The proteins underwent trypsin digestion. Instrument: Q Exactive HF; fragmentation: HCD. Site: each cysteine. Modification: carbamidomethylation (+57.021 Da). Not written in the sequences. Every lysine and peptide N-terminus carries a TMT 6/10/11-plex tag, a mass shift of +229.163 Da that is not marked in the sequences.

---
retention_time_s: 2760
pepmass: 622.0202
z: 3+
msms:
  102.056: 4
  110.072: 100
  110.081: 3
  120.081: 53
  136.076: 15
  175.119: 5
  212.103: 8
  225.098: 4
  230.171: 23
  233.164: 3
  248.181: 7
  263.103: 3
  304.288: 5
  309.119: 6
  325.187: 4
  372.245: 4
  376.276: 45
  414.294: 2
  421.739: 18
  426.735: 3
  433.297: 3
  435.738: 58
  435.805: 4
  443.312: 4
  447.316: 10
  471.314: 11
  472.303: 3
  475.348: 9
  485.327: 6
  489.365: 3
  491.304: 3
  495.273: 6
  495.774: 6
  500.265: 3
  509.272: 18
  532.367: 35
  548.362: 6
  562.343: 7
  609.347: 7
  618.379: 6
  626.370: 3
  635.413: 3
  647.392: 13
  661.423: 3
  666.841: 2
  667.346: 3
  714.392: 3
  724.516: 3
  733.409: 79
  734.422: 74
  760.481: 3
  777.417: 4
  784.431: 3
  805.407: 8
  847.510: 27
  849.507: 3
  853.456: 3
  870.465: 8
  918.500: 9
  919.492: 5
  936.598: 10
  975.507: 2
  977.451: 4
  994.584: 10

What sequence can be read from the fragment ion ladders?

The precursor ion (m/z 622.0202, charge 3+) has a neutral mass of 1863.039 Da.

y ladder from the C-terminus, baseline water + proton = 19.018:
y1 376.276: +357.258 = K(+229.16)
y2 475.348: +99.072 = V
y3 532.367: +57.019 = G
y4 647.392: +115.025 = D
y5 734.422: +87.030 = S
y6 847.510: +113.088 = L/I
y7 994.584: +147.074 = F
What is left from the last y ion to MH+: 869.46 = a gap of unknown composition

b series | from N-terminus | start H+ (1.007):
b2 372.245: +371.238 = a mass that would fit A + A, after taking off the terminal +229.16
b3 471.314: +99.069 = V
b4 618.379: +147.065 = F
b5 733.409: +115.030 = a mass that would fit D
b6 870.465: +137.056 = H

Together the steps give {371.238}VF{115.030}HFLSDGVK, with each open stretch written as its mass. L = Leu or Ile.

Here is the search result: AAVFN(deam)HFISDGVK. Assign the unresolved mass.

- (tmt)-AA: calculated 371.237, observed 371.238
- N(deam): calculated 115.027, observed 115.030
Total: 1863.030 Da calculated, 1863.039 Da from the precursor.

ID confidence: 99%
Assignments: immonium H = 110.072 | b5 = 733.409 | y5 = 734.422 | b6++ = 435.738 | immonium F = 120.081 | y1 = 376.276 | y3 = 532.367 | y6 = 847.510 | whole tag = 230.171 | b7++ = 509.272 | y4 = 647.392 | b3 = 471.314 | y7 = 994.584 | y2 = 475.348 | b6 = 870.465 | b4 = 618.379 | b2 = 372.245 | b6-H2O++ = 426.735 | FN(deam) internal = 263.103 | b10++ 13C = 667.346 | b7-H2O++ = 500.265 | b10++ = 666.841